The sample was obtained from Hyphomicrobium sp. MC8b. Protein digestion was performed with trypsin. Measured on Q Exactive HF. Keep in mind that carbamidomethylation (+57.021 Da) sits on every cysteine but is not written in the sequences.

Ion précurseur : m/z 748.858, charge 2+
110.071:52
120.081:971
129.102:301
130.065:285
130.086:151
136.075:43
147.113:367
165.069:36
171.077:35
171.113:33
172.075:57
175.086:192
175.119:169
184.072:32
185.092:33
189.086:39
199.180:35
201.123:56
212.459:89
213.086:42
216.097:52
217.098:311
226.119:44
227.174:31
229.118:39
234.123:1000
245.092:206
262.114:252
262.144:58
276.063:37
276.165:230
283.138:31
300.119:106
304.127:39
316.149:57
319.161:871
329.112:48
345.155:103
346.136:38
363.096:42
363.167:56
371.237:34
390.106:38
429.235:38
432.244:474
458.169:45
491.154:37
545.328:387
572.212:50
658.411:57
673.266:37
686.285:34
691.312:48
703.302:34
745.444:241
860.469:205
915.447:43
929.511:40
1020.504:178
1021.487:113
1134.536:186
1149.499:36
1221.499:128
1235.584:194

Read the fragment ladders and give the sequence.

Precursor neutral mass is 1495.701 Da (m/z 748.858, charge state 2+).

In the y series, reading runs from the C-terminus and begins at water plus a proton (19.018):
y1 147.113: +128.095 = K
y2 262.144: +115.031 = D
y3 319.161: +57.017 = G
y4 432.244: +113.083 = L/I
y5 545.328: +113.084 = L/I
y6 658.411: +113.083 = L/I
y7 745.444: +87.033 = S
y8 860.469: +115.025 = D
y9 1020.504: +160.035 = C(+57.02)
y10 1134.536: +114.032 = N
Last y ion to whole peptide (MH+): 362.17 = a stretch of undetermined residues

b series, read from the N-terminus, beginning at a proton (1.007):
b2 262.114: +261.107 = a gap consistent with F + N
b3 363.167: +101.053 = T
b? 1235.584: +872.417 = a stretch of undetermined residues
Last b -> MH+ - H2O (whole peptide): 243.11 = a gap consistent with D + K, or G + W, or R + S

Result: <261.107>TNCDSLLLGDK, incomplete where a mass is shown. Read L as L or I.

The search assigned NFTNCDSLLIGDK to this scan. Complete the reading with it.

The gap of 261.107 is NF, calculated 261.111.
Its calculated mass is 1495.698 Da, and the precursor gives 1495.701.

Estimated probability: 99%
Fragment matches:
y1 147.113
y2 262.144
y3 319.161
y4 432.244
y5 545.328
y6 658.411
y7 745.444
y8 860.469
y9 1020.504
y10 1134.536
b2 262.114
b3 363.167
b11 1235.584
y1-H2O 129.102
y1-NH3 130.086
b2-NH3 245.092
b3-H2O 345.155
b3-NH3 346.136
a2 234.123
int IG 171.113
int LL-CO 199.180
int SL 201.123
int TN 216.097
int LL 227.174
int CD 276.063
int DSL 316.149
int CDS 363.096
int NCD 390.106
int DSLL 429.235
int TNCD 491.154
imm(F) 120.081